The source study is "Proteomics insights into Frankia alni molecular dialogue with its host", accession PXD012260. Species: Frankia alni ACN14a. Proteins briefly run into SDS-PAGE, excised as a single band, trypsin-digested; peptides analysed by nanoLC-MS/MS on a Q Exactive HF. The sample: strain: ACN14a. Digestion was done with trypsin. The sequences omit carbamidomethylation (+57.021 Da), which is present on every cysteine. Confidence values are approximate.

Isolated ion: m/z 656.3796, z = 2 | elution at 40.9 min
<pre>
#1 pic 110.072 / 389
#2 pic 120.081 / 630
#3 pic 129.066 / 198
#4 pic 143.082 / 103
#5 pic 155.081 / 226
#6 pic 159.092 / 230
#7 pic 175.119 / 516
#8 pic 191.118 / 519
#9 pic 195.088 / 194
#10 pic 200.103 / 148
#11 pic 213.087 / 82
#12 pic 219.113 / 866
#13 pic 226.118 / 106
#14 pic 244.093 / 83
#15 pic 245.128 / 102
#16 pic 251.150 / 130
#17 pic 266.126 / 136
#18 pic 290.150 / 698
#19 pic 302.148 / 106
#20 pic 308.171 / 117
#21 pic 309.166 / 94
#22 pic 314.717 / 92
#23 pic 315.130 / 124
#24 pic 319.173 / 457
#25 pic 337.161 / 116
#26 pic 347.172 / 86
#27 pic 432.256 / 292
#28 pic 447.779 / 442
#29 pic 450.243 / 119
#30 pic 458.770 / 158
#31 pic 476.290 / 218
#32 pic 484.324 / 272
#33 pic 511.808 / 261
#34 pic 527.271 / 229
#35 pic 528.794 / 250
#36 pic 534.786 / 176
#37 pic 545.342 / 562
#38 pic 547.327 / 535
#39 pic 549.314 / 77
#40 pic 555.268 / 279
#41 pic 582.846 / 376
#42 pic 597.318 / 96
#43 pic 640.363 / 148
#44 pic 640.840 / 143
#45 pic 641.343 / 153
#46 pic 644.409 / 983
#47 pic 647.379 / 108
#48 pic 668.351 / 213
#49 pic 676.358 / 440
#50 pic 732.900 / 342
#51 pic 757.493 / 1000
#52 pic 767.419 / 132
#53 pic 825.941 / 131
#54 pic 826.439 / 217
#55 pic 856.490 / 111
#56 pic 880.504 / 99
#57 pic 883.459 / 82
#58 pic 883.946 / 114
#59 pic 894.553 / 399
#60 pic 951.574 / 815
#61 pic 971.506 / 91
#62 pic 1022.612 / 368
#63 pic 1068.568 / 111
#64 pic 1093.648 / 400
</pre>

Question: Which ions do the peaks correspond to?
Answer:
y1	175.119
y3	319.173
y4	432.256
y5	545.342
y6	644.409
y7	757.493
y8	894.553
y8^2	447.779
y9	951.574
y9^2	476.290
y10	1022.612
y10^2	511.808
y11	1093.648
y11^2	547.327
y12^2	582.846
b2	219.113
b3	290.150
b6	555.268
b7	668.351
b8	767.419
b9	880.504
y2-NH3	245.128
y3-NH3	302.148
a2	191.118
a6	527.271
prec-H2O^2	647.379
internal AG	129.066
internal AA	143.082
internal GH	195.088
internal AAG	200.103
internal HL	251.150
internal AGH	266.126
internal GHL	308.171
internal AAGH	337.161
imm(H)	110.072
imm(F)	120.081

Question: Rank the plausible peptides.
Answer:
  FAAAGHLVLIGSR (99%)

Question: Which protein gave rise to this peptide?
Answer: Oxidoreductase (FRAAL5173, Q0RFD3), residues 33 to 45.

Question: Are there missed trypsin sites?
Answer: No site was missed.